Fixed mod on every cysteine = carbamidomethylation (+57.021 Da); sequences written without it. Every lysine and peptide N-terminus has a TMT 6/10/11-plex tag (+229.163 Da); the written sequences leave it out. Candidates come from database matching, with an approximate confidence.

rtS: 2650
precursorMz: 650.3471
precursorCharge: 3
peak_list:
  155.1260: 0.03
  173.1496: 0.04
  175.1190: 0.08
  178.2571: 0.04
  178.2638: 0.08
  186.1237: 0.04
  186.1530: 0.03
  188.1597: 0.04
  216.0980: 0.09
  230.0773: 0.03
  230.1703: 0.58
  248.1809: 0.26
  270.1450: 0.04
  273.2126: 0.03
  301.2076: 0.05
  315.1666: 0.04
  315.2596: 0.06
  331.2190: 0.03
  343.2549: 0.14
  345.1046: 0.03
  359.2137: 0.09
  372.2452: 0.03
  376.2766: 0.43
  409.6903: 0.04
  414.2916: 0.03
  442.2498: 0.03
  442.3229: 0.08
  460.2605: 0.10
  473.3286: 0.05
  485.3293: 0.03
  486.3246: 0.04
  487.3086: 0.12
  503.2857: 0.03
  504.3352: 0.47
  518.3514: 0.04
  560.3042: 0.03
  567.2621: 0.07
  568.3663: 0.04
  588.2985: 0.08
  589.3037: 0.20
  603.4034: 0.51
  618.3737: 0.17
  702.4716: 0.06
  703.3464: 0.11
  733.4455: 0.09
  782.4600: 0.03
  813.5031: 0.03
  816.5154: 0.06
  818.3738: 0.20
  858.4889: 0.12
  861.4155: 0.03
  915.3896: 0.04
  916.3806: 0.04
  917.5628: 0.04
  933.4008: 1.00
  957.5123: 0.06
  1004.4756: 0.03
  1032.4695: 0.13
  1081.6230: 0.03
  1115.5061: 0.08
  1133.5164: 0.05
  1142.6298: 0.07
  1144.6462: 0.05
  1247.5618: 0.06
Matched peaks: 376.2766 = y1 +K; 504.3352 = y2 +Q; 603.4034 = y3 +V; 702.4716 = y4 +V; 816.5154 = y5 +N; 917.5628 = y6 +T; 359.2137 = b1 +E; 460.2605 = b2 +T; 589.3037 = b3 +E; 703.3464 = b4 +N; 818.3738 = b5 +D; 933.4008 = b6 +D; 1032.4695 = b7 +V; 1133.5164 = b8 +T; 1247.5618 = b9 +N; 486.3246 = y2-H2O; 487.3086 = y2-NH3; 442.2498 = b2-H2O; 915.3896 = b6-H2O; 916.3806 = b6-NH3; 1115.5061 = b8-H2O; 331.2190 = a1; 1004.4756 = a7; 216.0980 = internal-TN; 230.0773 = internal-ND; 315.1666 = internal-VTN; 345.1046 = internal-NDD; 230.1703 = tag ion
Suggested sequence: ETENDDVTNVVQK
Probability correct: 99%
Not ruled out: none in contention
Mods: only the fixed ones
Calculated monoisotopic mass: 1948.0155 Da
Precursor error: +2.0 ppm
Backbone bonds with an ion: 12 of 12
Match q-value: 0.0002
Protein's organism: Cricetulus griseus
Neutral mass: 1948.019 Da
Stretches of unproven order: none

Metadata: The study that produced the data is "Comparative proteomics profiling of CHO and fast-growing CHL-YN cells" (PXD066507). Sample organism: Cricetulus griseus. The sample: tmt channels: CHO-K1-IgG cells, CHL-YN-IgG cells, lung tissue (triplicates); fraction: 12. Digestion was done with trypsin. Instrument: Orbitrap Fusion Lumos (fragmentation by HCD).